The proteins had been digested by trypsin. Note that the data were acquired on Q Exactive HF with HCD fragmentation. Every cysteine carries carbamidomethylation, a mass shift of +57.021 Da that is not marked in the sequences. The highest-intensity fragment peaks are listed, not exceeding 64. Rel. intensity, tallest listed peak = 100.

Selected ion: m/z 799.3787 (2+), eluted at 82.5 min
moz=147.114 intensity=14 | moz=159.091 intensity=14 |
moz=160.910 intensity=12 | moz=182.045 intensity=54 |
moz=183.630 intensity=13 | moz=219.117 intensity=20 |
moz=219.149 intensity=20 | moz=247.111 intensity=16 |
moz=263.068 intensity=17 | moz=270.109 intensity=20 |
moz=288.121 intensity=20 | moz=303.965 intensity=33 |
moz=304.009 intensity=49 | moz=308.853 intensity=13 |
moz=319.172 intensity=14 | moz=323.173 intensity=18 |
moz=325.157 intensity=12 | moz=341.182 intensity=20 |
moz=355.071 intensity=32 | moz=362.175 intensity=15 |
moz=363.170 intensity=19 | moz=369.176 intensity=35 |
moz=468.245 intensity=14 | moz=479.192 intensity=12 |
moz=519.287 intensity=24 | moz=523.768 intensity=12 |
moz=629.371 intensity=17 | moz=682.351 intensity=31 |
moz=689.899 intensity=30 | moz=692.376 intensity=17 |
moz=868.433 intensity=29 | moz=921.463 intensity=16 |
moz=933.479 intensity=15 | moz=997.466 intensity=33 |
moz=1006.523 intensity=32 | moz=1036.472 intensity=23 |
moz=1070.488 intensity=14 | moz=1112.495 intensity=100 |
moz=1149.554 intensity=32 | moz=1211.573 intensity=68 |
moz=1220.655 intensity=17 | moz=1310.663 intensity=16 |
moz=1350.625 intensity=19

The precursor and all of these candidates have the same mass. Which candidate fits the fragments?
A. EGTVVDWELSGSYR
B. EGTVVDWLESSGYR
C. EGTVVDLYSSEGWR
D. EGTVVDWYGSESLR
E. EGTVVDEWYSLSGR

Answer: E

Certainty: very strong, 99%
Assigned peaks:
y3 +SGR	319.172
y5 +SL	519.287
y6 +Y	682.351
y7 +W	868.433
y8 +E	997.466
y9 +D	1112.495
y10 +V	1211.573
y11 +V	1310.663
b3 +EGT	288.121
b3-H2O	270.109
b4-H2O	369.176
b5-H2O	468.245
int EWY	479.192
Imm-W	159.091